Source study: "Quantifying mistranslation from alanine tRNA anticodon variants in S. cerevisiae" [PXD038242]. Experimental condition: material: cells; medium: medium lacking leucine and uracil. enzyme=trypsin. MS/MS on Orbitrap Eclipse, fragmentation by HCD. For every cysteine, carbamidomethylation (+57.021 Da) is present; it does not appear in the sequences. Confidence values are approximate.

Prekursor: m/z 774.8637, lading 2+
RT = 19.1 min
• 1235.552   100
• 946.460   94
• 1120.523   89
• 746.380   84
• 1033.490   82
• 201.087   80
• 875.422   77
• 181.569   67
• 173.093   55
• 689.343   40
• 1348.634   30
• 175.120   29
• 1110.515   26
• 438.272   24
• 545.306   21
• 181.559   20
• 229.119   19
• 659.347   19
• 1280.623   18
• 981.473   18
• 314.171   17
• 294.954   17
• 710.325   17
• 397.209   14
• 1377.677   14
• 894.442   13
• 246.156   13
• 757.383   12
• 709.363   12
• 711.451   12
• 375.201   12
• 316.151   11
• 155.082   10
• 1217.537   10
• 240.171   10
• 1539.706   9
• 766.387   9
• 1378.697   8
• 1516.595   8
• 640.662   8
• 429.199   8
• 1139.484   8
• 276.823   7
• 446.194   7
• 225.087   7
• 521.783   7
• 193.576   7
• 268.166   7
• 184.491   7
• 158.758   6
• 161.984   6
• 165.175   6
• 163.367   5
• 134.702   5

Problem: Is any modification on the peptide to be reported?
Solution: Yes. Reportable: acetylation on K11.

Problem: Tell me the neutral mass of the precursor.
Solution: The m/z less the proton mass (1.00728), all multiplied by 2, is 1547.713 Da.

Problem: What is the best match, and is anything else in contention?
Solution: AELDSSAESNK(ac)EAR (near certain)

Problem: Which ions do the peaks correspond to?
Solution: 173.09 -> a2, 175.12 -> y1, 201.09 -> b2, 229.12 -> internal LD, 246.16 -> y2, 314.17 -> b3, 316.15 -> internal LDS, 375.20 -> y3, 429.20 -> b4, 545.31 -> y4, 659.35 -> y5, 746.38 -> y6, 875.42 -> y7, 946.46 -> y8, 1033.49 -> y9, 1120.52 -> y10, 1217.54 -> y11-H2O, 1235.55 -> y11, 1348.63 -> y12

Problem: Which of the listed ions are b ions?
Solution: b2, b3 and b4.

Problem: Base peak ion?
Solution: m/z 1235.552 is labelled y11, which refers to the last 11 residues (DSSAESNKEAR), charge 1+.